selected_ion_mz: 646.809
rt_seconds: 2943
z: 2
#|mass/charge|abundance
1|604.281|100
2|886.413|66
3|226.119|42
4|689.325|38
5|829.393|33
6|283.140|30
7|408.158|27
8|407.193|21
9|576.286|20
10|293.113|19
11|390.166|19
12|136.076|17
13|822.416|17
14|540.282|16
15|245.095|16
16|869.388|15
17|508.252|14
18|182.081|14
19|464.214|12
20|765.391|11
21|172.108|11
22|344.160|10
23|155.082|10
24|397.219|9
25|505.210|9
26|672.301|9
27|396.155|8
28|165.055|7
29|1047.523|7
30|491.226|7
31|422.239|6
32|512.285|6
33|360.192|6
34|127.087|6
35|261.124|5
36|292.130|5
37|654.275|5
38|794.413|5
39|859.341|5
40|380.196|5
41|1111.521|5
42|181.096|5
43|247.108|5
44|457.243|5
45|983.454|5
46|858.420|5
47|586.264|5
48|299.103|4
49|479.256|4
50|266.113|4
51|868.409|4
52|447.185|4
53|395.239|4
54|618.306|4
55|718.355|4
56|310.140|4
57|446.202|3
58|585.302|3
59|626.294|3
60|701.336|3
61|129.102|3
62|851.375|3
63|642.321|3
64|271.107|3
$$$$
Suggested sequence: M(+15.99)PYPVPQGPQY (98%)
Modified residues: oxidation on M1
Molecular formula: C60H85N13O17S
Intensity explained: 84%
Source protein: Eukaryotic translation initiation factor 4 gamma 3 (EIF4G3, O43432)
Protein positions: 56-66
Fragment ions: int. GP-CO = 127.09; imm Y = 136.08; int. GP = 155.08; b2-CH4SO = 181.10; y1 = 182.08; int. PQ = 226.12; b2 = 245.10; int. PY = 261.12; int. PQG = 283.14; y2-H2O = 292.13; y2-NH3 = 293.11; y2 = 310.14; b3-CH4SO = 344.16; int. YPV = 360.19; y3-NH3 = 390.17; y3 = 407.19; b3 = 408.16; int. PVPQ = 422.24; y4-H2O = 446.20; y4-NH3 = 447.19; int. PYPV = 457.24; y4 = 464.21; b4 = 505.21; int. PQGPQ = 508.25; b5-CH4SO = 540.28; a5 = 576.29; b5-H2O = 586.26; b5 = 604.28; y6-NH3 = 672.30; y6 = 689.33; b6 = 701.34; b7-CH4SO = 765.39; b8-CH4SO = 822.42; b7 = 829.39; a8 = 858.42; b8-H2O = 868.41; b8-NH3 = 869.39; b8 = 886.41; b10-CH4SO = 1047.52; b10 = 1111.52

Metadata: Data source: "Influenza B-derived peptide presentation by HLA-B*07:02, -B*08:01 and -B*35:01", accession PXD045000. Sample from Homo sapiens. Recorded for this sample: strain: C1R.B*35:01; material: B-lymphoblastoid cells; genotype: transfected with HLA-B*35:01; treatment: uninfected; extract: HLA class I peptides immunopurified with W6/32 antibody; fraction: pool 7. Protease treatment was omitted before the peptides were measured. Tandem mass spectra were obtained on Q Exactive.